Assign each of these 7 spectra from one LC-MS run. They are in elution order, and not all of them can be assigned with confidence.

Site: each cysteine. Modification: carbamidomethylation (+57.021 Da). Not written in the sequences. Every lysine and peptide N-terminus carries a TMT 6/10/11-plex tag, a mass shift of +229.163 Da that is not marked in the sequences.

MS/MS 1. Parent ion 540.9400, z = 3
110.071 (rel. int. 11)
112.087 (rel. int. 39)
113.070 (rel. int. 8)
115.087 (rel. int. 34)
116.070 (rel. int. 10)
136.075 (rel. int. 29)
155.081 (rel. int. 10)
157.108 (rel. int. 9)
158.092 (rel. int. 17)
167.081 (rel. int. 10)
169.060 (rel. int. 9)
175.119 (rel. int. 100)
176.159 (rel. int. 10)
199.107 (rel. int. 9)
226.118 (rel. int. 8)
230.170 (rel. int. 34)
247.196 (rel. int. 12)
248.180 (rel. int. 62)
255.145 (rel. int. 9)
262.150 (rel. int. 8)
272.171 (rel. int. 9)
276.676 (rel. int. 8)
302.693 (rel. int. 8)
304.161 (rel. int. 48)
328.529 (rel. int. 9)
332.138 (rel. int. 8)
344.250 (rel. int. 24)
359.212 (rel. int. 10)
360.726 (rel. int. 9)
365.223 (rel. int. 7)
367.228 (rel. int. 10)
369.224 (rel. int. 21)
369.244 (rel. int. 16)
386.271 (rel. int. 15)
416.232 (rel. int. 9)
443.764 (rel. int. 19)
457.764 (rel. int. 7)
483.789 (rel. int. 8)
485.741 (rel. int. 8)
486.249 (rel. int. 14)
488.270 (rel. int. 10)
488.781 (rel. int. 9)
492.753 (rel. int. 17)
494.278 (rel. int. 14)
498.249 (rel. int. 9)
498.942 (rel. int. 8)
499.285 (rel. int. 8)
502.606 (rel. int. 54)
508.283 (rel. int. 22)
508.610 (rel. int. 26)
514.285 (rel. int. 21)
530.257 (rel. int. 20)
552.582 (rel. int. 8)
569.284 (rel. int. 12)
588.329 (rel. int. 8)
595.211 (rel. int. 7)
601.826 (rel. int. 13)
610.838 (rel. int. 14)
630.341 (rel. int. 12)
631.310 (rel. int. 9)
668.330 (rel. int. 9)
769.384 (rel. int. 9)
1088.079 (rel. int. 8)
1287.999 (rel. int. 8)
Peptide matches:
1) RPS[Phospho]PSRTPEER 99%
Intensity explained: 33%
Protein: Nuclear factor related to kappa-B-binding protein (NFRKB, Q6P4R8)
Assigned peaks:
110.071 (rel. int. 11) <?>
112.087 (rel. int. 39) <Imm-R-17>
113.070 (rel. int. 8) <?>
115.087 (rel. int. 34) <?>
116.070 (rel. int. 10) <?>
136.075 (rel. int. 29) <?>
155.081 (rel. int. 10) <?>
157.108 (rel. int. 9) <y1-18>
158.092 (rel. int. 17) <y1-17>
167.081 (rel. int. 10) <?>
169.060 (rel. int. 9) <?>
175.119 (rel. int. 100) <y1>
176.159 (rel. int. 10) <?>
199.107 (rel. int. 9) <?>
226.118 (rel. int. 8) <?>
230.170 (rel. int. 34) <tag ion>
247.196 (rel. int. 12) <?>
248.180 (rel. int. 62) <?>
255.145 (rel. int. 9) <?>
262.150 (rel. int. 8) <?>
272.171 (rel. int. 9) <?>
276.676 (rel. int. 8) <b3-98(2+)>
302.693 (rel. int. 8) <?>
304.161 (rel. int. 48) <y2>
328.529 (rel. int. 9) <?>
332.138 (rel. int. 8) <?>
344.250 (rel. int. 24) <?>
359.212 (rel. int. 10) <?>
360.726 (rel. int. 9) <?>
365.223 (rel. int. 7) <?>
367.228 (rel. int. 10) <?>
369.224 (rel. int. 21) <?>
369.244 (rel. int. 16) <?>
386.271 (rel. int. 15) <b1>
416.232 (rel. int. 9) <?>
443.764 (rel. int. 19) <?>
457.764 (rel. int. 7) <?>
483.789 (rel. int. 8) <?>
485.741 (rel. int. 8) <?>
486.249 (rel. int. 14) <y8(2+)>
488.270 (rel. int. 10) <?>
488.781 (rel. int. 9) <?>
492.753 (rel. int. 17) <?>
494.278 (rel. int. 14) <?>
498.249 (rel. int. 9) <?>
498.942 (rel. int. 8) <?>
499.285 (rel. int. 8) <?>
502.606 (rel. int. 54) <?>
508.283 (rel. int. 22) <precursor-98(3+)>
508.610 (rel. int. 26) <?>
514.285 (rel. int. 21) <?>
530.257 (rel. int. 20) <y4>
552.582 (rel. int. 8) <?>
569.284 (rel. int. 12) <y10-98(2+)>
588.329 (rel. int. 8) <?>
595.211 (rel. int. 7) <?>
601.826 (rel. int. 13) <?>
610.838 (rel. int. 14) <?>
630.341 (rel. int. 12) <?>
631.310 (rel. int. 9) <y5>
668.330 (rel. int. 9) <?>
769.384 (rel. int. 9) <?>
1088.079 (rel. int. 8) <?>
1287.999 (rel. int. 8) <?>

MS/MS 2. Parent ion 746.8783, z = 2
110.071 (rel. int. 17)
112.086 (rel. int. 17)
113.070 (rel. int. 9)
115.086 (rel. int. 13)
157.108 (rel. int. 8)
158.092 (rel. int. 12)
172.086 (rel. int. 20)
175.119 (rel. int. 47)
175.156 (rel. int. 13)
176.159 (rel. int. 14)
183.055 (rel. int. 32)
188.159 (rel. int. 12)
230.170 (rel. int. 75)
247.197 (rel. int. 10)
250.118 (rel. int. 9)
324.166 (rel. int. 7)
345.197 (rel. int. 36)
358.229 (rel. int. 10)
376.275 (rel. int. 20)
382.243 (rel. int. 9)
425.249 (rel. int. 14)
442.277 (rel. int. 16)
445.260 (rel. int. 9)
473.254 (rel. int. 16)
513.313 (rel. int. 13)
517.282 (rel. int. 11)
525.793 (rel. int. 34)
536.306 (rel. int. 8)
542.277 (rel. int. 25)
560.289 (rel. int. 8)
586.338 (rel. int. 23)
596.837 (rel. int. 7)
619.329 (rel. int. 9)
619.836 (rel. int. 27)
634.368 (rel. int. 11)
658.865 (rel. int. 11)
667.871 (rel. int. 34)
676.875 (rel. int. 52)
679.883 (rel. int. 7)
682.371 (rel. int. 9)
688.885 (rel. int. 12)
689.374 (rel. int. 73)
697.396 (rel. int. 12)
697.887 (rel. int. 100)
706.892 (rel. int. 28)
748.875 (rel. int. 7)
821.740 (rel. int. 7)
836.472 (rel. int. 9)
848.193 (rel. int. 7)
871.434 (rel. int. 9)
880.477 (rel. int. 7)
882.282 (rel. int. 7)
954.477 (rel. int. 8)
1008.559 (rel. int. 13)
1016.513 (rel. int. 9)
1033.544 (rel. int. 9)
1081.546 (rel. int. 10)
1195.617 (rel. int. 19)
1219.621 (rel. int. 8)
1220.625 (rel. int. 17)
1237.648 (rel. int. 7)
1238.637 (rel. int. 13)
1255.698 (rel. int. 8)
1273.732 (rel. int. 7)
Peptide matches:
1) DQS[Phospho]PSRAPGLR 90%
2) DQSPS[Phospho]RAPGLR 5%
Positional isomers that this scan does not fully resolve.
Intensity explained: 38%
Protein: Heme oxygenase 1 (HMOX1, P09601)
Assigned peaks under the best match:
110.071 (rel. int. 17) <?>
112.086 (rel. int. 17) <Imm-R-17>
113.070 (rel. int. 9) <?>
115.086 (rel. int. 13) <?>
157.108 (rel. int. 8) <y1-18>
158.092 (rel. int. 12) <y1-17>
172.086 (rel. int. 20) <?>
175.119 (rel. int. 47) <y1>
175.156 (rel. int. 13) <?>
176.159 (rel. int. 14) <?>
183.055 (rel. int. 32) <?>
188.159 (rel. int. 12) <?>
230.170 (rel. int. 75) <tag ion>
247.197 (rel. int. 10) <?>
250.118 (rel. int. 9) <?>
324.166 (rel. int. 7) <?>
345.197 (rel. int. 36) <b1>
358.229 (rel. int. 10) <?>
376.275 (rel. int. 20) <?>
382.243 (rel. int. 9) <?>
425.249 (rel. int. 14) <y4-17>
442.277 (rel. int. 16) <y4>
445.260 (rel. int. 9) <a2>
473.254 (rel. int. 16) <b2>
513.313 (rel. int. 13) <y5>
517.282 (rel. int. 11) <?>
525.793 (rel. int. 34) <y10-98(2+)>
536.306 (rel. int. 8) <?>
542.277 (rel. int. 25) <b3-98>
560.289 (rel. int. 8) <?>
586.338 (rel. int. 23) <?>
596.837 (rel. int. 7) <?>
619.329 (rel. int. 9) <?>
619.836 (rel. int. 27) <?>
634.368 (rel. int. 11) <?>
658.865 (rel. int. 11) <?>
667.871 (rel. int. 34) <?>
676.875 (rel. int. 52) <?>
679.883 (rel. int. 7) <?>
682.371 (rel. int. 9) <?>
688.885 (rel. int. 12) <?>
689.374 (rel. int. 73) <?>
697.396 (rel. int. 12) <?>
697.887 (rel. int. 100) <precursor-98(2+)>
706.892 (rel. int. 28) <?>
748.875 (rel. int. 7) <?>
821.740 (rel. int. 7) <?>
836.472 (rel. int. 9) <y8-17>
848.193 (rel. int. 7) <?>
871.434 (rel. int. 9) <?>
880.477 (rel. int. 7) <?>
882.282 (rel. int. 7) <?>
954.477 (rel. int. 8) <?>
1008.559 (rel. int. 13) <?>
1016.513 (rel. int. 9) <?>
1033.544 (rel. int. 9) <?>
1081.546 (rel. int. 10) <?>
1195.617 (rel. int. 19) <?>
1219.621 (rel. int. 8) <?>
1220.625 (rel. int. 17) <?>
1237.648 (rel. int. 7) <?>
1238.637 (rel. int. 13) <?>
1255.698 (rel. int. 8) <?>
1273.732 (rel. int. 7) <?>

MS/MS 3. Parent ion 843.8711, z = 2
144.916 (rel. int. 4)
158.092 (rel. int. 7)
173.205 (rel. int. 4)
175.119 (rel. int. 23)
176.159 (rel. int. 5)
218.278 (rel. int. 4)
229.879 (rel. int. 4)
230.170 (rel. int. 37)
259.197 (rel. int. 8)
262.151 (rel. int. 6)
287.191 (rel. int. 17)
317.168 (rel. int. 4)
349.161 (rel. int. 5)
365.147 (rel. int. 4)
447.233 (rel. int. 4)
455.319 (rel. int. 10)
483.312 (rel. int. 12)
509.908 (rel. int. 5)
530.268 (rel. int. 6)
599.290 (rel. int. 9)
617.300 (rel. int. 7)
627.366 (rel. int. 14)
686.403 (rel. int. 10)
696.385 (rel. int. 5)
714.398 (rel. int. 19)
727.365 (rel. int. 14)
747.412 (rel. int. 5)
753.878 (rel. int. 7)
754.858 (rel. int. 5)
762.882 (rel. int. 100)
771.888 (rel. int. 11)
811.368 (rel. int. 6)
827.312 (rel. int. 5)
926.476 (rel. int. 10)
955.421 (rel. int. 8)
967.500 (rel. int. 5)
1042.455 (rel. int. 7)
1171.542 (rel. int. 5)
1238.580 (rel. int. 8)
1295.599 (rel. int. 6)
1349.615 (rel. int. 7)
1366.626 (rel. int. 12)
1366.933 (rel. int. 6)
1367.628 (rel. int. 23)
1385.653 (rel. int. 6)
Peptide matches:
1) GPVSGSPDS[Phospho]M[Oxidation]NASR 98%
Intensity explained: 39%
Protein: Inhibitor of nuclear factor kappa-B kinase subunit beta (IKBKB, O14920)
Assigned peaks:
144.916 (rel. int. 4) <?>
158.092 (rel. int. 7) <y1-17>
173.205 (rel. int. 4) <?>
175.119 (rel. int. 23) <y1>
176.159 (rel. int. 5) <?>
218.278 (rel. int. 4) <?>
229.879 (rel. int. 4) <?>
230.170 (rel. int. 37) <tag ion>
259.197 (rel. int. 8) <a1>
262.151 (rel. int. 6) <y2>
287.191 (rel. int. 17) <b1>
317.168 (rel. int. 4) <?>
349.161 (rel. int. 5) <?>
365.147 (rel. int. 4) <?>
447.233 (rel. int. 4) <y4>
455.319 (rel. int. 10) <a3>
483.312 (rel. int. 12) <b3>
509.908 (rel. int. 5) <?>
530.268 (rel. int. 6) <y5-64>
599.290 (rel. int. 9) <?>
617.300 (rel. int. 7) <?>
627.366 (rel. int. 14) <b5>
686.403 (rel. int. 10) <a6>
696.385 (rel. int. 5) <b6-18>
714.398 (rel. int. 19) <b6>
727.365 (rel. int. 14) <?>
747.412 (rel. int. 5) <?>
753.878 (rel. int. 7) <?>
754.858 (rel. int. 5) <?>
762.882 (rel. int. 100) <?>
771.888 (rel. int. 11) <?>
811.368 (rel. int. 6) <?>
827.312 (rel. int. 5) <?>
926.476 (rel. int. 10) <b8>
955.421 (rel. int. 8) <?>
967.500 (rel. int. 5) <?>
1042.455 (rel. int. 7) <?>
1171.542 (rel. int. 5) <?>
1238.580 (rel. int. 8) <?>
1295.599 (rel. int. 6) <?>
1349.615 (rel. int. 7) <?>
1366.626 (rel. int. 12) <?>
1366.933 (rel. int. 6) <?>
1367.628 (rel. int. 23) <?>
1385.653 (rel. int. 6) <?>

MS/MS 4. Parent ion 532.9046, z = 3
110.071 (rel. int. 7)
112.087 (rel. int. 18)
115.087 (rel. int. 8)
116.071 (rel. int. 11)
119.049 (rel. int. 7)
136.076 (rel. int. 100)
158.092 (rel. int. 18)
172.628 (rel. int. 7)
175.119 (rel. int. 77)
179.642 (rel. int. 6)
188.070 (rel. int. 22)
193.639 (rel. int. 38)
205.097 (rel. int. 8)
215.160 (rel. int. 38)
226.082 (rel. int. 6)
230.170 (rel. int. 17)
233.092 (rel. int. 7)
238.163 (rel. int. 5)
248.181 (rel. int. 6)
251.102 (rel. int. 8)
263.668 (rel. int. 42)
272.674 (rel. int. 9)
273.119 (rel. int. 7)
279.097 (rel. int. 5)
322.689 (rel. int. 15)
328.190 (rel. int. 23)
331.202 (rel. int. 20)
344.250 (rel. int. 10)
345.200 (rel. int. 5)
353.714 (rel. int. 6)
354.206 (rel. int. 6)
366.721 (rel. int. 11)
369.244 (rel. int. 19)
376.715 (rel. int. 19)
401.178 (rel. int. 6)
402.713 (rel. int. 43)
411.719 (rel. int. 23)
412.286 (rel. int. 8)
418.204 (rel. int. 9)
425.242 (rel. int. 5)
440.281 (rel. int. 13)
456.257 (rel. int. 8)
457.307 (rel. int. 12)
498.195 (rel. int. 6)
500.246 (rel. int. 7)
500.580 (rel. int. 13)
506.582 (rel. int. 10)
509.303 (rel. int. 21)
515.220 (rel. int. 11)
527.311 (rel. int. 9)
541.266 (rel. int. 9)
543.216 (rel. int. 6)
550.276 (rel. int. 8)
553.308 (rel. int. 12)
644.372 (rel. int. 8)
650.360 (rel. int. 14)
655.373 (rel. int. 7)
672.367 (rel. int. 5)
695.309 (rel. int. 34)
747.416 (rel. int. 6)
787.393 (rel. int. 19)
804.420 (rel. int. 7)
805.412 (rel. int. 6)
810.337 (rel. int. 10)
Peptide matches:
1) RAS[Phospho]YDYNQDR 99%
Intensity explained: 53%
Protein: Msx2-interacting protein (SPEN, Q96T58)
Assigned peaks:
110.071 (rel. int. 7) <?>
112.087 (rel. int. 18) <Imm-R-17>
115.087 (rel. int. 8) <?>
116.071 (rel. int. 11) <?>
119.049 (rel. int. 7) <?>
136.076 (rel. int. 100) <Imm-Y>
158.092 (rel. int. 18) <y1-17>
172.628 (rel. int. 7) <?>
175.119 (rel. int. 77) <y1>
179.642 (rel. int. 6) <?>
188.070 (rel. int. 22) <?>
193.639 (rel. int. 38) <b1(2+)>
205.097 (rel. int. 8) <?>
215.160 (rel. int. 38) <?>
226.082 (rel. int. 6) <?>
230.170 (rel. int. 17) <tag ion>
233.092 (rel. int. 7) <?>
238.163 (rel. int. 5) <?>
248.181 (rel. int. 6) <?>
251.102 (rel. int. 8) <int. YD-28>
263.668 (rel. int. 42) <b3-98(2+)>
272.674 (rel. int. 9) <?>
273.119 (rel. int. 7) <y2-17>
279.097 (rel. int. 5) <int. YD>
322.689 (rel. int. 15) <?>
328.190 (rel. int. 23) <?>
331.202 (rel. int. 20) <?>
344.250 (rel. int. 10) <?>
345.200 (rel. int. 5) <b4-98(2+)>
353.714 (rel. int. 6) <?>
354.206 (rel. int. 6) <?>
366.721 (rel. int. 11) <?>
369.244 (rel. int. 19) <?>
376.715 (rel. int. 19) <?>
401.178 (rel. int. 6) <y3-17>
402.713 (rel. int. 43) <b5-98(2+)>
411.719 (rel. int. 23) <?>
412.286 (rel. int. 8) <?>
418.204 (rel. int. 9) <y3>
425.242 (rel. int. 5) <?>
440.281 (rel. int. 13) <b2-17>
456.257 (rel. int. 8) <?>
457.307 (rel. int. 12) <b2>
498.195 (rel. int. 6) <?>
500.246 (rel. int. 7) <precursor-98(3+)>
500.580 (rel. int. 13) <precursor-98(3+) isotope>
506.582 (rel. int. 10) <?>
509.303 (rel. int. 21) <?>
515.220 (rel. int. 11) <y4-17>
527.311 (rel. int. 9) <?>
541.266 (rel. int. 9) <b7-98(2+)>
543.216 (rel. int. 6) <?>
550.276 (rel. int. 8) <?>
553.308 (rel. int. 12) <?>
644.372 (rel. int. 8) <?>
650.360 (rel. int. 14) <?>
655.373 (rel. int. 7) <?>
672.367 (rel. int. 5) <?>
695.309 (rel. int. 34) <y5>
747.416 (rel. int. 6) <?>
787.393 (rel. int. 19) <?>
804.420 (rel. int. 7) <b5-98>
805.412 (rel. int. 6) <?>
810.337 (rel. int. 10) <y6>

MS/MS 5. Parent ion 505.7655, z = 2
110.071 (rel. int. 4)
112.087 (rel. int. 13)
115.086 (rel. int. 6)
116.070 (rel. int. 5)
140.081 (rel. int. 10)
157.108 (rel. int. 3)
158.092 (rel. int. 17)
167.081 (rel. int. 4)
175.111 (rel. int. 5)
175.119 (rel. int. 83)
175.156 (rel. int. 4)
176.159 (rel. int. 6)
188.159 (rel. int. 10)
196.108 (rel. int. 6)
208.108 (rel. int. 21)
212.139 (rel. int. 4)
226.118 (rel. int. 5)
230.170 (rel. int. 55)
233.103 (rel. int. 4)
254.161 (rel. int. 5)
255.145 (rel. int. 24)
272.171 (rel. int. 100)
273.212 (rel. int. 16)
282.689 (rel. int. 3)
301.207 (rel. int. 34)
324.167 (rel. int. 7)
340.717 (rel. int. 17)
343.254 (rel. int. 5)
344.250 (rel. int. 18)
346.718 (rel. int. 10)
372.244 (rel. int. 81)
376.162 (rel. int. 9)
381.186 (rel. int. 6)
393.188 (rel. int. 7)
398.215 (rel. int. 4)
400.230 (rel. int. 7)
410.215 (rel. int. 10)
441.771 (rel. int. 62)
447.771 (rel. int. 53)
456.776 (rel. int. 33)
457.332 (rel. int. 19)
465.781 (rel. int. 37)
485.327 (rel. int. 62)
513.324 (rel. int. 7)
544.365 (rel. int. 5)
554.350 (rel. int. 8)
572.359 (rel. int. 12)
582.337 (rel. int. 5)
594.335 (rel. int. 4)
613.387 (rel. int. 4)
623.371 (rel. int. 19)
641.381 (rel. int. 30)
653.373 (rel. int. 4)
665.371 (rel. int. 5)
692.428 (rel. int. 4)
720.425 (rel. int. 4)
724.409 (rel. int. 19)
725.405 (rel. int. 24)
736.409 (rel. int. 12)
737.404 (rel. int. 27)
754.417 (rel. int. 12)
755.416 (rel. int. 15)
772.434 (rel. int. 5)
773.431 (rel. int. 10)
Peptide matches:
1) AALSS[Phospho]PR 98%
Intensity explained: 55%
Protein: Integrator complex subunit 3 (INTS3, Q68E01)
Assigned peaks:
110.071 (rel. int. 4) <?>
112.087 (rel. int. 13) <Imm-R-17>
115.086 (rel. int. 6) <?>
116.070 (rel. int. 5) <?>
140.081 (rel. int. 10) <?>
157.108 (rel. int. 3) <y1-18>
158.092 (rel. int. 17) <y1-17>
167.081 (rel. int. 4) <?>
175.111 (rel. int. 5) <?>
175.119 (rel. int. 83) <y1>
175.156 (rel. int. 4) <?>
176.159 (rel. int. 6) <?>
188.159 (rel. int. 10) <?>
196.108 (rel. int. 6) <?>
208.108 (rel. int. 21) <?>
212.139 (rel. int. 4) <?>
226.118 (rel. int. 5) <?>
230.170 (rel. int. 55) <tag ion>
233.103 (rel. int. 4) <?>
254.161 (rel. int. 5) <y2-18>
255.145 (rel. int. 24) <y2-17>
272.171 (rel. int. 100) <y2>
273.212 (rel. int. 16) <a1>
282.689 (rel. int. 3) <?>
301.207 (rel. int. 34) <b1>
324.167 (rel. int. 7) <?>
340.717 (rel. int. 17) <?>
343.254 (rel. int. 5) <?>
344.250 (rel. int. 18) <a2>
346.718 (rel. int. 10) <?>
372.244 (rel. int. 81) <b2>
376.162 (rel. int. 9) <?>
381.186 (rel. int. 6) <?>
393.188 (rel. int. 7) <?>
398.215 (rel. int. 4) <?>
400.230 (rel. int. 7) <?>
410.215 (rel. int. 10) <?>
441.771 (rel. int. 62) <?>
447.771 (rel. int. 53) <?>
456.776 (rel. int. 33) <precursor-98(2+)>
457.332 (rel. int. 19) <a3>
465.781 (rel. int. 37) <?>
485.327 (rel. int. 62) <b3>
513.324 (rel. int. 7) <?>
544.365 (rel. int. 5) <a4>
554.350 (rel. int. 8) <b4-18>
572.359 (rel. int. 12) <b4>
582.337 (rel. int. 5) <?>
594.335 (rel. int. 4) <?>
613.387 (rel. int. 4) <?>
623.371 (rel. int. 19) <?>
641.381 (rel. int. 30) <b5-98>
653.373 (rel. int. 4) <?>
665.371 (rel. int. 5) <?>
692.428 (rel. int. 4) <?>
720.425 (rel. int. 4) <?>
724.409 (rel. int. 19) <?>
725.405 (rel. int. 24) <?>
736.409 (rel. int. 12) <?>
737.404 (rel. int. 27) <?>
754.417 (rel. int. 12) <?>
755.416 (rel. int. 15) <?>
772.434 (rel. int. 5) <?>
773.431 (rel. int. 10) <?>

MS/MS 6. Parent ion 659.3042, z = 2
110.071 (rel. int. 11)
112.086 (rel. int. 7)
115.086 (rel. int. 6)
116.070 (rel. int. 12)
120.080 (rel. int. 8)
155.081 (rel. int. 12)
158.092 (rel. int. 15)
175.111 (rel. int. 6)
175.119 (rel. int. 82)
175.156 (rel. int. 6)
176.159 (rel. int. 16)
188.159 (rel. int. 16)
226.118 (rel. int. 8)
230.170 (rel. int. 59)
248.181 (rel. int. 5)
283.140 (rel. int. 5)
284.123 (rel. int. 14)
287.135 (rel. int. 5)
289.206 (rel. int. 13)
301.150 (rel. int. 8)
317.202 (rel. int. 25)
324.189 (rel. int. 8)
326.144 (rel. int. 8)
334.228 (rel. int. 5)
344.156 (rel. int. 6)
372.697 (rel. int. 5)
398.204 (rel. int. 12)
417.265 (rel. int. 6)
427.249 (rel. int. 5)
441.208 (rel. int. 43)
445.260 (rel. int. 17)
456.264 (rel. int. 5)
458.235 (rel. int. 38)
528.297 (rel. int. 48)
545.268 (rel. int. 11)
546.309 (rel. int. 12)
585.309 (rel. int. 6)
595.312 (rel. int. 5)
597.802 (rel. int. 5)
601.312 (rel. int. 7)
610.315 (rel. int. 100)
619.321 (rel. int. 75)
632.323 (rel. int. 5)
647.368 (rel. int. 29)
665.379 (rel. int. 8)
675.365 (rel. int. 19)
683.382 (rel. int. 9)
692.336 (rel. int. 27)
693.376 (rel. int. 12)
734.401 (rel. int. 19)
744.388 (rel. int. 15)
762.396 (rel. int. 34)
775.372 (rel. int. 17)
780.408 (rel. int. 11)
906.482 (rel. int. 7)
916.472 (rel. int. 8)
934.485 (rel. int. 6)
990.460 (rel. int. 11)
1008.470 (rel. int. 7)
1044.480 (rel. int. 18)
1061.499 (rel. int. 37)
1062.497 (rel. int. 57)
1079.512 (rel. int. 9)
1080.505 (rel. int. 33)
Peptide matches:
1) SQT[Phospho]FSPGER 70%
2) SQTFS[Phospho]PGER 30%
Positional isomers that this scan does not fully resolve.
Protein: Protein WWC2 (WWC2, Q6AWC2)
Assigned peaks under the best match:
110.071 (rel. int. 11) <?>
112.086 (rel. int. 7) <Imm-R-17>
115.086 (rel. int. 6) <?>
116.070 (rel. int. 12) <?>
120.080 (rel. int. 8) <Imm-F>
155.081 (rel. int. 12) <int. PG>
158.092 (rel. int. 15) <y1-17>
175.111 (rel. int. 6) <?>
175.119 (rel. int. 82) <y1>
175.156 (rel. int. 6) <?>
176.159 (rel. int. 16) <?>
188.159 (rel. int. 16) <?>
226.118 (rel. int. 8) <?>
230.170 (rel. int. 59) <tag ion>
248.181 (rel. int. 5) <?>
283.140 (rel. int. 5) <?>
284.123 (rel. int. 14) <int. PGE>
287.135 (rel. int. 5) <y2-17>
289.206 (rel. int. 13) <a1>
301.150 (rel. int. 8) <?>
317.202 (rel. int. 25) <b1>
324.189 (rel. int. 8) <?>
326.144 (rel. int. 8) <?>
334.228 (rel. int. 5) <?>
344.156 (rel. int. 6) <y3-17>
372.697 (rel. int. 5) <?>
398.204 (rel. int. 12) <?>
417.265 (rel. int. 6) <a2>
427.249 (rel. int. 5) <b2-18>
441.208 (rel. int. 43) <y4-17>
445.260 (rel. int. 17) <b2>
456.264 (rel. int. 5) <?>
458.235 (rel. int. 38) <y4>
528.297 (rel. int. 48) <b3-98>
545.268 (rel. int. 11) <y5>
546.309 (rel. int. 12) <?>
585.309 (rel. int. 6) <?>
595.312 (rel. int. 5) <?>
597.802 (rel. int. 5) <?>
601.312 (rel. int. 7) <?>
610.315 (rel. int. 100) <precursor-98(2+)>
619.321 (rel. int. 75) <?>
632.323 (rel. int. 5) <?>
647.368 (rel. int. 29) <?>
665.379 (rel. int. 8) <?>
675.365 (rel. int. 19) <b4-98>
683.382 (rel. int. 9) <?>
692.336 (rel. int. 27) <y6>
693.376 (rel. int. 12) <?>
734.401 (rel. int. 19) <?>
744.388 (rel. int. 15) <?>
762.396 (rel. int. 34) <b5-98>
775.372 (rel. int. 17) <y7-98>
780.408 (rel. int. 11) <?>
906.482 (rel. int. 7) <?>
916.472 (rel. int. 8) <b7-98>
934.485 (rel. int. 6) <?>
990.460 (rel. int. 11) <?>
1008.470 (rel. int. 7) <?>
1044.480 (rel. int. 18) <?>
1061.499 (rel. int. 37) <?>
1062.497 (rel. int. 57) <?>
1079.512 (rel. int. 9) <?>
1080.505 (rel. int. 33) <?>

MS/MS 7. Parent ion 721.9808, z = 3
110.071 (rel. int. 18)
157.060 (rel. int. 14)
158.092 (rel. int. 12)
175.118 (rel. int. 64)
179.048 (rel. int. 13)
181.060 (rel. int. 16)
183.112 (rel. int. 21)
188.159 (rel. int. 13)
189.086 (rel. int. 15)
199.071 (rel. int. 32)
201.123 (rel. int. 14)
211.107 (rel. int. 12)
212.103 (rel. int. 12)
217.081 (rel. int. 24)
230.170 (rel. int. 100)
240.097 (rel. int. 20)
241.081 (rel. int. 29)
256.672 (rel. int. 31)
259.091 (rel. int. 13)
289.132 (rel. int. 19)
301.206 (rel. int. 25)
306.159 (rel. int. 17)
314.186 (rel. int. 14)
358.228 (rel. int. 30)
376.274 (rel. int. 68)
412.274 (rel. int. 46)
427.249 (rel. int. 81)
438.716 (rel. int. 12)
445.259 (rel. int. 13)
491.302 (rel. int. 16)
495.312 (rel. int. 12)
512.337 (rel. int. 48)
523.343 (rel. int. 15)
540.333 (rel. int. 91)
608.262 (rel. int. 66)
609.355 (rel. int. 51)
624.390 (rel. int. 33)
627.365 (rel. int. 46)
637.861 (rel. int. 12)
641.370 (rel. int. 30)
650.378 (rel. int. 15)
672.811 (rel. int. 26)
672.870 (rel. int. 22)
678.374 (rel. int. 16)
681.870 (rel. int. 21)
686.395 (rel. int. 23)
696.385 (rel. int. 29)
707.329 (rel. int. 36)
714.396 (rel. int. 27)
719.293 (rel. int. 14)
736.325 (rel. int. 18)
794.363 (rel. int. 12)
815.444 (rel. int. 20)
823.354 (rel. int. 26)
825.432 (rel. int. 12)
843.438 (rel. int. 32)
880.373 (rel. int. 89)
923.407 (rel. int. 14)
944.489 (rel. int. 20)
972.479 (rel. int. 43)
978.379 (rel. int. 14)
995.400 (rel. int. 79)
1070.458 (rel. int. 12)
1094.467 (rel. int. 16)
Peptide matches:
1) AGS[Phospho]ISSEEVDGSQGNMMR 95%
Intensity explained: 61%
Protein: Biorientation of chromosomes in cell division protein 1-like 1 (BOD1L1, Q8NFC6)
Assigned peaks:
110.071 (rel. int. 18) <?>
157.060 (rel. int. 14) <?>
158.092 (rel. int. 12) <y1-17>
175.118 (rel. int. 64) <y1>
179.048 (rel. int. 13) <?>
181.060 (rel. int. 16) <?>
183.112 (rel. int. 21) <int. IS-18>
188.159 (rel. int. 13) <?>
189.086 (rel. int. 15) <int. SE-28>
199.071 (rel. int. 32) <int. SE-18>
201.123 (rel. int. 14) <int. IS>
211.107 (rel. int. 12) <?>
212.103 (rel. int. 12) <?>
217.081 (rel. int. 24) <int. SE>
230.170 (rel. int. 100) <tag ion>
240.097 (rel. int. 20) <?>
241.081 (rel. int. 29) <int. EE-18>
256.672 (rel. int. 31) <?>
259.091 (rel. int. 13) <int. EE>
289.132 (rel. int. 19) <y2-17>
301.206 (rel. int. 25) <b1>
306.159 (rel. int. 17) <y2>
314.186 (rel. int. 14) <?>
358.228 (rel. int. 30) <b2>
376.274 (rel. int. 68) <?>
412.274 (rel. int. 46) <?>
427.249 (rel. int. 81) <b3-98>
438.716 (rel. int. 12) <?>
445.259 (rel. int. 13) <?>
491.302 (rel. int. 16) <?>
495.312 (rel. int. 12) <?>
512.337 (rel. int. 48) <?>
523.343 (rel. int. 15) <?>
540.333 (rel. int. 91) <b4-98>
608.262 (rel. int. 66) <y5>
609.355 (rel. int. 51) <?>
624.390 (rel. int. 33) <?>
627.365 (rel. int. 46) <b5-98>
637.861 (rel. int. 12) <?>
641.370 (rel. int. 30) <?>
650.378 (rel. int. 15) <?>
672.811 (rel. int. 26) <?>
672.870 (rel. int. 22) <?>
678.374 (rel. int. 16) <?>
681.870 (rel. int. 21) <?>
686.395 (rel. int. 23) <?>
696.385 (rel. int. 29) <?>
707.329 (rel. int. 36) <b5-18>
714.396 (rel. int. 27) <b6-98>
719.293 (rel. int. 14) <y6-17>
736.325 (rel. int. 18) <y6>
794.363 (rel. int. 12) <b6-18>
815.444 (rel. int. 20) <?>
823.354 (rel. int. 26) <y7>
825.432 (rel. int. 12) <?>
843.438 (rel. int. 32) <b7-98>
880.373 (rel. int. 89) <y8>
923.407 (rel. int. 14) <b7-18>
944.489 (rel. int. 20) <?>
972.479 (rel. int. 43) <b8-98>
978.379 (rel. int. 14) <y9-17>
995.400 (rel. int. 79) <y9>
1070.458 (rel. int. 12) <b8>
1094.467 (rel. int. 16) <y10>

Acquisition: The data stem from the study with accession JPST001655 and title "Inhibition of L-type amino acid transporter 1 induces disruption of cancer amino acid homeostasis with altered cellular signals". Sample organism: Homo sapiens. Experimental condition: material: biliary tract cancer cells; strain: KKU-100; time: 30 min; extract: Fe(III)-IMAC phosphopeptide enrichment. The proteins underwent trypsin digestion. Instrument: Q Exactive.